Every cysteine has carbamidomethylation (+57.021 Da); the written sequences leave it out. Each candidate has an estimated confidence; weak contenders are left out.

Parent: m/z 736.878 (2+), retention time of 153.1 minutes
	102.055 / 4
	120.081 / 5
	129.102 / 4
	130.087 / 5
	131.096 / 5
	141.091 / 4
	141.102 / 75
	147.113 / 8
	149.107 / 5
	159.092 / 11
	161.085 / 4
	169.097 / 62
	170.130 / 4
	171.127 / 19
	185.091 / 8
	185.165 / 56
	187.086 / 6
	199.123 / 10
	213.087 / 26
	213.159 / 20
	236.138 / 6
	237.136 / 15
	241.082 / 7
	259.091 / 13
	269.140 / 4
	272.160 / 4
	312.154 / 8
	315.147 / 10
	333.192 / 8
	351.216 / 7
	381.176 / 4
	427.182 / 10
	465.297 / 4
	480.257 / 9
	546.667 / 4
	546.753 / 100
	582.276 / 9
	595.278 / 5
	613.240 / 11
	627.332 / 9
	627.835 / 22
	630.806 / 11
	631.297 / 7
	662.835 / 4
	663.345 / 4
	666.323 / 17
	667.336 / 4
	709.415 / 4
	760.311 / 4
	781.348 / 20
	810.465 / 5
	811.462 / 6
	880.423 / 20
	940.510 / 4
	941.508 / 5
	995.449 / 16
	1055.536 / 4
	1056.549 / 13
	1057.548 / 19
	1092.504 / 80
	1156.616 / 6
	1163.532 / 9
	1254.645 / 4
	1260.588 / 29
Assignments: {"147.113": "y1", "333.192": "y2", "480.257": "y3", "595.278": "y4", "666.323": "y5", "781.348": "y6", "880.423": "y7", "995.449": "y8", "1092.504": "y9", "546.753": "y9 2+", "1163.532": "y10", "582.276": "y10 2+", "1260.588": "y11", "630.806": "y11 2+", "213.159": "b2", "129.102": "y1-H2O", "130.087": "y1-NH3", "185.165": "a2", "141.102": "int. PA-CO", "169.097": "int. PA", "185.091": "int. PD-CO", "213.087": "int. PD", "312.154": "int. PDV", "381.176": "int. PAPD", "427.182": "int. PDVD", "120.081": "Imm-F", "159.092": "Imm-W"}
Possible sequences:
1) IVPAPDVDADFWK (confidence 99%)
PTMs: none
Backbone bonds with an ion: 11 of 12
Protein match: Sugar phosphate transporter domain-containing protein (LOC112281503, A0A2K1KMQ1)
Protein positions: 179-191
Measured neutral mass: 1471.741 Da
Order not shown by the fragments: I1-V2

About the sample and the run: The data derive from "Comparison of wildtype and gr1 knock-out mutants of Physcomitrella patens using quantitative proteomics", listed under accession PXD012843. This sample is of Physcomitrium patens origin. Experimental condition: material: protonema; treatment: low light; mixed genotypes: wild type background (plastid roGFP2 sensor line) and gr1 knockout. The enzyme used for digestion was trypsin. Note that the data were acquired on Q Exactive with HCD fragmentation.